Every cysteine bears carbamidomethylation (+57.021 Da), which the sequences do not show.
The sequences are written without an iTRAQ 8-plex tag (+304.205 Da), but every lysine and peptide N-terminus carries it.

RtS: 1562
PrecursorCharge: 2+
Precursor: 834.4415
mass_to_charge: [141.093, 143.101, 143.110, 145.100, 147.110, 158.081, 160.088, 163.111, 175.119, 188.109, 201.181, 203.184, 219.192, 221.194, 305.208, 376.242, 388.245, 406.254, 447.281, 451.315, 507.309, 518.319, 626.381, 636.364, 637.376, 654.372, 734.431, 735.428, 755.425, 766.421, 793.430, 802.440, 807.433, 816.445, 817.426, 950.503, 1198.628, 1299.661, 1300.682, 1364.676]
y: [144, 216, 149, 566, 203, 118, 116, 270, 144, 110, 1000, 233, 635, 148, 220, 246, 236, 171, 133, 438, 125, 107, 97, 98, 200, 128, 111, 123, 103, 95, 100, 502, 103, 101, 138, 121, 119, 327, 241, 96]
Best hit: TTFTM[+15.9949]EGEK (99%)
Mods: oxidation on M5
Error: -0.8 ppm
Share of listed intensity explained: 24%
Bonds covered: 7 of 8
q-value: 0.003
Protein match: Intracellular fatty acid binding protein (C7M84_003131, A0A3R7QTV0)
Location: 82-90
Protein's organism: Penaeus vannamei
Observed mass: 1666.868 Da
Peak labels: y1 +K = 451.315; y3 +GE = 637.376; y4 +E = 766.421; b1 +T = 406.254; b2 +T = 507.309; b3 +F = 654.372; b4 +T = 755.425; y6-CH4SO = 950.503; b3-H2O = 636.364; a3 = 626.381; precursor-CH4SO 2+ = 802.440

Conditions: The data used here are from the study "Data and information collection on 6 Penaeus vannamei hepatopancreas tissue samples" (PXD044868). Derived from Penaeus vannamei. Recorded for this sample: material: hepatopancreas; treatment: white spot syndrome virus infection; time: 12 h post infection. Peptides were produced with trypsin as the protease. MS/MS acquired on Q Exactive HF.